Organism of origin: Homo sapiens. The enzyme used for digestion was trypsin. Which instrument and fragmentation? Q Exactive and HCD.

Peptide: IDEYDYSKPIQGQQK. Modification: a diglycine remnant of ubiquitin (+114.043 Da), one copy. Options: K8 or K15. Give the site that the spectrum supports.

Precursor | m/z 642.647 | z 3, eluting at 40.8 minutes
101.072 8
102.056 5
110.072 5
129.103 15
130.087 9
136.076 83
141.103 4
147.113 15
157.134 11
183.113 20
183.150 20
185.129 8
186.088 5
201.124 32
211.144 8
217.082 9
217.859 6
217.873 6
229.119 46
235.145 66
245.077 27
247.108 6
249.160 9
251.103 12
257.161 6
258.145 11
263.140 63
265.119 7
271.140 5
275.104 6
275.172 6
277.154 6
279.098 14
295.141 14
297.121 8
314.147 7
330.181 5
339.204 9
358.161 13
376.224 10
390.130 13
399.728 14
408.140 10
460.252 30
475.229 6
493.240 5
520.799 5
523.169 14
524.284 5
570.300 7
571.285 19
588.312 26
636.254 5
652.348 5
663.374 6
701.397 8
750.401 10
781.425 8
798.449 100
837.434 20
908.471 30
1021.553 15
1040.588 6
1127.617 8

With the modification on K8 there is a fit to y4+ at 460.252, y5+ at 588.312 and y7+ at 798.449; with it on K15 there is not. The location is K8: IDEYDYSK[+114.0429]PIQGQQK.

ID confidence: very strong
Peak annotations:
* 101.07 = imm Q
* 102.06 = imm E
* 129.10 = y1-H2O+
* 130.09 = y1-NH3+
* 136.08 = imm Y
* 147.11 = y1+
* 183.15 = PI-CO internal
* 186.09 = QG internal
* 201.12 = a2+
* 211.14 = PI internal
* 217.08 = DE-CO internal
* 229.12 = b2+
* 245.08 = DE internal
* 251.10 = YS internal
* 257.16 = y2-H2O+
* 258.15 = y2-NH3+
* 275.17 = y2+
* 279.10 = YD internal
* 314.15 = QGQ internal
* 330.18 = SK[+114.0429] internal
* 339.20 = PIQ internal
* 358.16 = b3+
* 390.13 = DEY-H2O internal
* 399.73 = y7++
* 408.14 = DEY internal
* 460.25 = y4+
* 475.23 = YSK[+114.0429]-H2O internal
* 493.24 = YSK[+114.0429] internal
* 520.80 = y8++
* 523.17 = DEYD internal
* 524.28 = PIQGQ internal
* 571.29 = y5-NH3+
* 588.31 = y5+
* 636.25 = b5+
* 652.35 = PIQGQQ internal
* 701.40 = y6+
* 781.43 = y7-NH3+
* 798.45 = y7+
* 1040.59 = y8+
* 1127.62 = y9+